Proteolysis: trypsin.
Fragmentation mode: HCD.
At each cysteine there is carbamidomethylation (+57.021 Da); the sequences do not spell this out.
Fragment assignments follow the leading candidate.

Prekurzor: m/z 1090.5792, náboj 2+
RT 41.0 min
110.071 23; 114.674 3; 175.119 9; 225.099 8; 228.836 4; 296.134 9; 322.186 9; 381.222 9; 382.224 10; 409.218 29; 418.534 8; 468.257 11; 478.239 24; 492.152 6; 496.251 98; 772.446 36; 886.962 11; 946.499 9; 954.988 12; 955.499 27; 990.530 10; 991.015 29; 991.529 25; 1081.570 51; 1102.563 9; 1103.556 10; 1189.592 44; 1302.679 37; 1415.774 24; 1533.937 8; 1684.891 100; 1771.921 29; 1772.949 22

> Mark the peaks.
175.12 = y1 +R | 322.19 = y2 +F | 772.45 = y6 | 1102.56 = y10 | 1189.59 = y11 +S | 1302.68 = y12 +I | 1415.77 = y13 +L | 1684.89 = y16 +PTA | 1771.92 = y17 +S | 954.99 = y18^2+ +H | 409.22 = b4 | 496.25 = b5 +S | 478.24 = b5-18 | 381.22 = a4 | 468.26 = a5 | 1081.57 = precursor-18^2+ | 225.10 = int. HS | 296.13 = int. AHS | 110.07 = Imm-H

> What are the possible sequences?
TVAHSPTALISGGTDTHLVFR [very strong, 99%]

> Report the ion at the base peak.
m/z 1684.891 represents y16, namely the last 16 residues (PTALISGGTDTHLVFR), charge 1+.

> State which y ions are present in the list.
y1, y2, y6, y10, y11, y12, y13, y16, y17 and y18.